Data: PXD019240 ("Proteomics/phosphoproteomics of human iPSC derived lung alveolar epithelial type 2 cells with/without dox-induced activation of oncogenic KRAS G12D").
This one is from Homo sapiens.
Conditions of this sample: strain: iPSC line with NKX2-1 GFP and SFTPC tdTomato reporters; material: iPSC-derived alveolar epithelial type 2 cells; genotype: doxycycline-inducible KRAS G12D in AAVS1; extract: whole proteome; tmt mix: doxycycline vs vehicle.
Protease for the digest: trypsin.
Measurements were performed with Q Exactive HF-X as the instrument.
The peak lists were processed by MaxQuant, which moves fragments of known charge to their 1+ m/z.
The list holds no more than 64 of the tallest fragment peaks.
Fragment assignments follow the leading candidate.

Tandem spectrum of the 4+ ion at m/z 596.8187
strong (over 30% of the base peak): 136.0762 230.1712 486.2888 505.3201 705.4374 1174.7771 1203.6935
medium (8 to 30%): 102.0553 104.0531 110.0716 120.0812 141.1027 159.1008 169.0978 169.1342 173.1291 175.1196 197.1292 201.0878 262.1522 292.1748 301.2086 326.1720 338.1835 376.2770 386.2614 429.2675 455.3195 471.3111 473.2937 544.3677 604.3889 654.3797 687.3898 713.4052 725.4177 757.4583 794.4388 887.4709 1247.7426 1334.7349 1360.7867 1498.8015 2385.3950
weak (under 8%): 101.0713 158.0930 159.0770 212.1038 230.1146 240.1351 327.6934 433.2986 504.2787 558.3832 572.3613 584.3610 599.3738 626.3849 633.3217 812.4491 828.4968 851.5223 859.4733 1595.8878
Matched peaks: 175.12 -> y1 +R; 262.15 -> y2 +S; 504.28 -> y4 +LE; 633.32 -> y5 +E; 1203.69 -> y8 +NK[TMT6plex]V; 1334.73 -> y9 +M; 473.29 -> b2 +K[TMT6plex]D; 572.36 -> b3 +V; 687.39 -> b4 +D; 887.47 -> b6 +EA; 158.09 -> y1-NH3; 544.37 -> a3; 859.47 -> a6; 102.06 -> imm E; 104.05 -> imm M; 136.08 -> imm Y; 230.17 -> intact tag
Possible sequences:
1. K[TMT6plex]DVDEAYMNK[TMT6plex]VELESR 0.60
2. [TMT6plex]-KDVDEAYMNK[TMT6plex]VELESR 0.40
Protein: Keratin, type II cytoskeletal 8 (KRT8, P05787); Location: 198-213; Organism: Homo sapiens; Neutral mass: 2383.246 Da